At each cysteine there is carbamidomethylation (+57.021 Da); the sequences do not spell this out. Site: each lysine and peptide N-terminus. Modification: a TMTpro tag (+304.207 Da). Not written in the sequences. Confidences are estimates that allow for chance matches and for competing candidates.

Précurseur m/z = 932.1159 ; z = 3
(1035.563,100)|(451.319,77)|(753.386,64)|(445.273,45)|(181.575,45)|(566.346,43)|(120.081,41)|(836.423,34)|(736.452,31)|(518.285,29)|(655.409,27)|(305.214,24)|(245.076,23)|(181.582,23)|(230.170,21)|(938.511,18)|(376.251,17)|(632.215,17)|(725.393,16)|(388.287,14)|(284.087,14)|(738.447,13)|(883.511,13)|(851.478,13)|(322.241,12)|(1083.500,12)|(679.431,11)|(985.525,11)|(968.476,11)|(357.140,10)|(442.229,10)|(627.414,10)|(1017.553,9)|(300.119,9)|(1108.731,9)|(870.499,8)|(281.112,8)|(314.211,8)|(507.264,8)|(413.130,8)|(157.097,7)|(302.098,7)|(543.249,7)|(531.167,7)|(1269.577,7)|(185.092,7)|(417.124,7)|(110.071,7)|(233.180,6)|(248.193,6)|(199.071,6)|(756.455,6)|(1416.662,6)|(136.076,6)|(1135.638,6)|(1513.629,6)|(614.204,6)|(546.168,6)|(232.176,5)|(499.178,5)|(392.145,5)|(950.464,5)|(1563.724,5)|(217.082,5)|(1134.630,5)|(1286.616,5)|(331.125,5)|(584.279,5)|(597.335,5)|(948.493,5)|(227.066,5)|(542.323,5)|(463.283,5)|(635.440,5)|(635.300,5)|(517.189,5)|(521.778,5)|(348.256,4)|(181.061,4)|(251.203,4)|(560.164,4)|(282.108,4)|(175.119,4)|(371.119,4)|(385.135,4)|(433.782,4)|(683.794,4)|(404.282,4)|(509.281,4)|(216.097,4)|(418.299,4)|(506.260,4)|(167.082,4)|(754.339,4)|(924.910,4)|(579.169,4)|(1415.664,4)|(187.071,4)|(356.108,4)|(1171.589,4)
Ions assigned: 451.319 [y1], 566.346 [y2], 679.431 [y3], 736.452 [y4], 851.478 [y5], 938.511 [y6], 1035.563 [y7], 518.285 [y7(2+)], 1134.630 [y8], 376.251 [b1], 543.249 [b2], 753.386 [b4], 968.476 [b6], 1083.500 [b7], 1269.577 [b9], 1513.629 [b11], 1017.553 [y7-H2O], 509.281 [y7-H2O(2+)], 445.273 [b2-H3PO4], 542.323 [b3-H3PO4], 655.409 [b4-H3PO4], 756.455 [b5-H3PO4], 836.423 [b5-H2O], 870.499 [b6-H3PO4], 950.464 [b6-H2O], 985.525 [b7-H3PO4], 1171.589 [b9-H3PO4], 1286.616 [b10-H3PO4], 1415.664 [b11-H3PO4], 348.256 [a1], 725.393 [a4], 157.097 [int. PS-CO], 167.082 [int. PS-H2O], 185.092 [int. PS], 187.071 [int. GE], 216.097 [int. TN], 217.082 [int. ED-CO], 227.066 [int. ED-H2O], 245.076 [int. ED], 282.108 [int. PSD-H2O], 284.087 [int. DGE-H2O], 300.119 [int. PSD], 302.098 [int. DGE], 331.125 [int. TND], 357.140 [int. PSDG], 392.145 [int. DEF], 417.124 [int. DGED], 120.081 [imm. F], 305.214 [intact tag], 1135.638 [y8 iso1], 1416.662 [b11-H3PO4 iso1]
Ranked matches: {"AS[Phospho]PITNDGEDEFVPSDGLDK": 0.99}
Monoisotopic mass: 2793.3243 Da
Mass error: +0.6 ppm
Intensity explained: 68%
Cleavages seen: 15 of 19
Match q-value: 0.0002
Organism: Mus musculus
Measured neutral mass: 2793.326 Da
Order not shown by the fragments: P3-I4, T5-N6, G8-E9, D10-E11

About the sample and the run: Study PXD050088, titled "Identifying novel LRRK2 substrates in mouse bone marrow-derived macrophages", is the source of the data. Organism of origin: Mus musculus. Sample conditions: material: bone marrow-derived macrophages. Enzyme: trypsin. Which instrument and fragmentation? Orbitrap Eclipse and HCD.